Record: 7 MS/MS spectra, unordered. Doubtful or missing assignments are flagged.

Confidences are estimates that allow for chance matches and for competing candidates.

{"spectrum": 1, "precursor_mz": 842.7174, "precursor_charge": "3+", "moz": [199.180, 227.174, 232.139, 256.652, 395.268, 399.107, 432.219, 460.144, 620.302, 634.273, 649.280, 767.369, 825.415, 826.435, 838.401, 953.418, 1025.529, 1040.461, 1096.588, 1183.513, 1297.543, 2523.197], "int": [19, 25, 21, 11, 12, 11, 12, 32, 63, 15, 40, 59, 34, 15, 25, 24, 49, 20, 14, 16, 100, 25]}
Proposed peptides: {"IIVSLGGWGGC(cam)EPC(cam)SDAFSTAEGR": 0.90}
Modifications: carbamidomethylation on C11 and carbamidomethylation on C14
Molecular formula: C107H164N30O37S2
Precursor error: -0.5 ppm
Explained intensity: 66%
Bond coverage: 9 of 23
Source protein: chitinase (SAMN05444388_102313, A0A1M5IZ07)
Position in protein: 89-112
Fragment ions: 199.180 a2, 227.174 b2, 232.139 y2, 395.268 b4-H2O, 432.219 y4, 620.302 y6, 649.280 y12++, 767.369 y7, 838.401 y8, 953.418 y9, 1040.461 y10, 1297.543 y12

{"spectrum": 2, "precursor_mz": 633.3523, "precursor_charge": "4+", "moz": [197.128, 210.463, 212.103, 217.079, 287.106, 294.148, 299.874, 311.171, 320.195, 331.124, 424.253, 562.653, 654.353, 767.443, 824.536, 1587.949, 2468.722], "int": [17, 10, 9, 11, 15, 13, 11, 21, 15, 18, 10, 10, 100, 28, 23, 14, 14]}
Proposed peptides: {"NPVLIIQGKEDIISNEIGELAHK": 0.60}
Fragment ions: 197.128 int(PV), 212.103 b2, 294.148 b3-NH3, 311.171 b3, 331.124 int(SNE), 424.253 b4, 654.353 y6, 767.443 y7

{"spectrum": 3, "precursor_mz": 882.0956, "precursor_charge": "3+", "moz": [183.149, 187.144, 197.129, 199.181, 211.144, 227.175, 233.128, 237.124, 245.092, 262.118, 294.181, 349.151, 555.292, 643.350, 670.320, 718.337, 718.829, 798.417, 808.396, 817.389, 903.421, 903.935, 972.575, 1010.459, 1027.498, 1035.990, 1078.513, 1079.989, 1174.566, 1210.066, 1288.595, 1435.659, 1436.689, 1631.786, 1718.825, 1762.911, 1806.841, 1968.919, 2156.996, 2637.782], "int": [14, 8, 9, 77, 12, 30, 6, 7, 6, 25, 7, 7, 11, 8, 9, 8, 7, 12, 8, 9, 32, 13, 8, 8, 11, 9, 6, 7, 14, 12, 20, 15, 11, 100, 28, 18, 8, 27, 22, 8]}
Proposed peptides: {"LIFNSTYSSPVFNFNDKDFNFK": 0.99}
Modifications: none
Molecular formula: C125H174N28O36
Precursor error: +0.2 ppm
Explained intensity: 72%
Bond coverage: 14 of 21
Fragment ions: 197.129 int(PV), 199.181 a2, 227.175 b2, 262.118 int(FN), 294.181 y2, 349.151 int(FNS), 555.292 y4, 670.320 y5, 718.337 y11++, 798.417 y6, 903.421 y15++, 1010.459 y8-NH3, 1027.498 y8, 1174.566 y9, 1288.595 y10, 1435.659 y11, 1631.786 y13, 1718.825 y14, 1968.919 y16, 2156.996 y18

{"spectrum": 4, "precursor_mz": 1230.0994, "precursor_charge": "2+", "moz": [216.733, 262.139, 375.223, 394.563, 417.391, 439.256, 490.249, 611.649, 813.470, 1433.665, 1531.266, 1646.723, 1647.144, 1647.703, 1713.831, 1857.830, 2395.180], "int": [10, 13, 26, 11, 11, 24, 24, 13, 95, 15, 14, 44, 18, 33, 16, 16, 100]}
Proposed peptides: {"AIWDM(ox)INDTHSFAQPLLDIDK": 0.85}
Modifications: oxidation on M5
Molecular formula: C110H167N27O35S
Precursor error: +0.2 ppm
Explained intensity: 50%
Bond coverage: 5 of 20
Source protein: S1/P1 Nuclease (SAMN05444388_110104, A0A1M5SRC4)
Position in protein: 198-218
Fragment ions: 262.139 y2, 375.223 y3, 439.256 int(PLLD), 490.249 y4, 813.470 y7, 1646.723 b14, 1713.831 y15

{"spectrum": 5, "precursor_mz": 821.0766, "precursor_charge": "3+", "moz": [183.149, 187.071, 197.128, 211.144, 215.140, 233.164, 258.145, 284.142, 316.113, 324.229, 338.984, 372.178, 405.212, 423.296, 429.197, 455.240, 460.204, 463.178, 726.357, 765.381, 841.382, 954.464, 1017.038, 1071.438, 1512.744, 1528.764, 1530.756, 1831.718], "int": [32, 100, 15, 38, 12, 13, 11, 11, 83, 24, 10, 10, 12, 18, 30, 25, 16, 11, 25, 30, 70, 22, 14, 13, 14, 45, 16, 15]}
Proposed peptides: {"DAELNNGLELYNLALNGDQSAVK": 0.40}
Fragment ions: 187.071 b2, 258.145 y5-NH3++, 316.113 b3, 429.197 b4, 1017.038 y19++, 1512.744 b14-H2O, 1530.756 b14

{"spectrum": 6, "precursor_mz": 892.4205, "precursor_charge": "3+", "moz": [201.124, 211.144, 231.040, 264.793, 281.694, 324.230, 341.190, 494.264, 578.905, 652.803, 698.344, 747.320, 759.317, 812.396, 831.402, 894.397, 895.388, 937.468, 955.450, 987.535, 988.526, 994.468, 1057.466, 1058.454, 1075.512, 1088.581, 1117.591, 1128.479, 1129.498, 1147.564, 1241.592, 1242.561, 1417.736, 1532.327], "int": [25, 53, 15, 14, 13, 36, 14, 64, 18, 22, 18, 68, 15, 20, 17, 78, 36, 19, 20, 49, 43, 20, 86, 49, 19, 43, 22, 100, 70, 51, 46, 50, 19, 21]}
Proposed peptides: not identified

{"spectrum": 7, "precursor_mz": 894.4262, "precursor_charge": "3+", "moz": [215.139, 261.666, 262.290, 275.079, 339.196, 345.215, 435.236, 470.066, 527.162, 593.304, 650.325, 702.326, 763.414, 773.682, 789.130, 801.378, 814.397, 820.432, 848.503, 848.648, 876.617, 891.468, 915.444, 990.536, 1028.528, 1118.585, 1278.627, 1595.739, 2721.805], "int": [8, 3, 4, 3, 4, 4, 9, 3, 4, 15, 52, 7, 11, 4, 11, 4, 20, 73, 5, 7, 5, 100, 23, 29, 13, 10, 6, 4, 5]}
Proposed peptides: {"KVDEDGGITLTNC(cam)C(cam)QVAGLGGTPYR": 0.99}
Modifications: carbamidomethylation on C13 and carbamidomethylation on C14
Molecular formula: C111H181N33O40S2
Precursor error: -0.6 ppm
Explained intensity: 85%
Bond coverage: 12 of 24
Fragment ions: 215.139 int(IT), 275.079 int(NC(cam)), 435.236 y3, 593.304 y5, 650.325 y6, 702.326 b13++, 763.414 y7, 814.397 b8, 820.432 y8, 891.468 y9, 915.444 b9, 990.536 y10, 1028.528 b10, 1118.585 y11, 1278.627 y12

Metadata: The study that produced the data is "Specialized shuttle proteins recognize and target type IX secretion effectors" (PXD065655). The sample originates from Flavobacterium johnsoniae. Proteins were digested with trypsin. Spectrometer: Q Exactive Plus. Fragment m/z values are singly charged equivalents where a charge could be assigned, and as recorded otherwise.